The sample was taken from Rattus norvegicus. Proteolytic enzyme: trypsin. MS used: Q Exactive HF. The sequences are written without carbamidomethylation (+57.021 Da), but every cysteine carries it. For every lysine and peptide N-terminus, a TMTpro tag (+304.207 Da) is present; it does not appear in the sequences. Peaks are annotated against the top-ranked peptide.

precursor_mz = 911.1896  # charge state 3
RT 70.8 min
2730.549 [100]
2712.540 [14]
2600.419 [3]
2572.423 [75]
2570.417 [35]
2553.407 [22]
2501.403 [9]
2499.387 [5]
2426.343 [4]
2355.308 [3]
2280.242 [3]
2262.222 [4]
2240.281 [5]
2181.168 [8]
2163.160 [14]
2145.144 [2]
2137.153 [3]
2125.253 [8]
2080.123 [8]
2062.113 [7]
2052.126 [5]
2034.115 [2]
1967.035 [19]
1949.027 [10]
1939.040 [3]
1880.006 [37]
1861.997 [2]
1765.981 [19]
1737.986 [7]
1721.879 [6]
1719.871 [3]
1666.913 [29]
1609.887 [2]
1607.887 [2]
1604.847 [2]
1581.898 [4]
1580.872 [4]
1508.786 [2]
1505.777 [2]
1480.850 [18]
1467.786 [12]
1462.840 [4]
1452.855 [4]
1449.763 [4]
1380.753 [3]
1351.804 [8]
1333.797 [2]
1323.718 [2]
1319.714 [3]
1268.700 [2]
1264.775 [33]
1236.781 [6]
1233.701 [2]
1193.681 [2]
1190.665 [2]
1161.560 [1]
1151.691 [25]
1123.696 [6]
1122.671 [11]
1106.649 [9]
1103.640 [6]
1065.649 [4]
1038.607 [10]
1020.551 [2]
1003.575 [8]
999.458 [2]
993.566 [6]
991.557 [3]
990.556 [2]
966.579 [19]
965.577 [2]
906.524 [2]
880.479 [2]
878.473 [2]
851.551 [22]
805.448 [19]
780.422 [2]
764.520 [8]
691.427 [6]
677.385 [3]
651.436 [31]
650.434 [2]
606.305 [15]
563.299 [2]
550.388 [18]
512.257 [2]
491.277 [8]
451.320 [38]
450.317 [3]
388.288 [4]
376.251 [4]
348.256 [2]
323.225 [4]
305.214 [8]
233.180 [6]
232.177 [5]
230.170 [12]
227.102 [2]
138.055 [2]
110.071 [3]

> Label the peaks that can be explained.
{"y1": 451.320, "y2": 550.388, "y3": 651.436, "y4": 764.520, "y5": 851.551, "y6": 966.579, "y7": 1065.649, "y8": 1122.671, "y10": 1380.753, "y11": 1467.786, "y12": 1580.872, "b1": 376.251, "b2": 491.277, "b3": 606.305, "b4": 1038.607, "b5": 1151.691, "b6": 1264.775, "b7": 1351.804, "b8": 1480.850, "b9": 1609.887, "b9^2+": 805.448, "b10": 1666.913, "b11": 1765.981, "y9-H2O": 1233.701, "y11-H2O": 1449.763, "b7-H2O": 1333.797, "b8-H2O": 1462.840, "a1": 348.256, "a5": 1123.696, "a6": 1236.781, "a8": 1452.855, "a9": 1581.898, "a11": 1737.986, "intact tag": 305.214}

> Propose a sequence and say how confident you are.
{"ADDKLISEEGVDSLTVK": "firm, 99%"}

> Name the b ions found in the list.
b1, b2, b3, b4, b5, b6, b7, b8, b9, b10 and b11.